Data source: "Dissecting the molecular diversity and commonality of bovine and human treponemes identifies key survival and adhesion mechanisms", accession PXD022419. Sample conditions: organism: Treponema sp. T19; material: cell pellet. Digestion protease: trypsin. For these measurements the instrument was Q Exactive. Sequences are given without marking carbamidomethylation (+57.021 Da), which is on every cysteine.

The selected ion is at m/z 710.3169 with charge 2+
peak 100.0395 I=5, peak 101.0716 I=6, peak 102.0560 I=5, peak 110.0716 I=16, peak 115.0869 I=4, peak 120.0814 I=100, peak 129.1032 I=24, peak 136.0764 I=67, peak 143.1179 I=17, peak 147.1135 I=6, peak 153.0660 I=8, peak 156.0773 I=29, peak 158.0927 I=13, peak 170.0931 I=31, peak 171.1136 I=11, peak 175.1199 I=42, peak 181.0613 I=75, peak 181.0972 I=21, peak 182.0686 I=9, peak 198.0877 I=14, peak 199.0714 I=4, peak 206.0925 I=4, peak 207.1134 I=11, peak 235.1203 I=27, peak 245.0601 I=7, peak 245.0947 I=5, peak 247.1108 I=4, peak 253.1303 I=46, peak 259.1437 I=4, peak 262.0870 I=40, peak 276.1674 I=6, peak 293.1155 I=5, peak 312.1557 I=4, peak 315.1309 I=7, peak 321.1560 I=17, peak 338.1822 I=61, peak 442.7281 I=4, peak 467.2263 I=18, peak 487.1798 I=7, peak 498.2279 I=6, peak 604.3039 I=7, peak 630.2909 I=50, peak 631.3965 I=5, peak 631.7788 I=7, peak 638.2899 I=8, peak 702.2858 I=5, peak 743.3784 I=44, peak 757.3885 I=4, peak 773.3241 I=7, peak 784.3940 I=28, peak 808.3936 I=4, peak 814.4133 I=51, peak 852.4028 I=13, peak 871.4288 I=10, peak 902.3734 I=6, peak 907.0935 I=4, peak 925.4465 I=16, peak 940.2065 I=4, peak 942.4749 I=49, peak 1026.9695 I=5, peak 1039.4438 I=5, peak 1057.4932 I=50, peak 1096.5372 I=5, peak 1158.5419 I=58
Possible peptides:
#1 NM[+15.9949]TDQALYEYR | 99%
Mods: oxidation on M2 | Molecular formula: C60H90N16O22S | Backbone bonds with an ion: 9 of 10 | From protein: Tetratricopeptide repeat protein (HMPREF9195_01450, A0AA87TER6) | Neutral mass: 1418.619 Da
Annotation:
y1: 175.1199
y2: 338.1822
y3: 467.2263
y4: 630.2909
y5: 743.3784
y6: 814.4133
y7: 942.4749
y8: 1057.4932
y9: 1158.5419
b2: 262.0870
y1-NH3: 158.0927
y2-NH3: 321.1560
y7-NH3: 925.4465
b2-CH4SO: 198.0877
b2-NH3: 245.0601
b7-NH3: 773.3241
int. YE: 293.1155
int. DQA: 315.1309
immonium Q: 101.0716
immonium E: 102.0560
immonium Y: 136.0764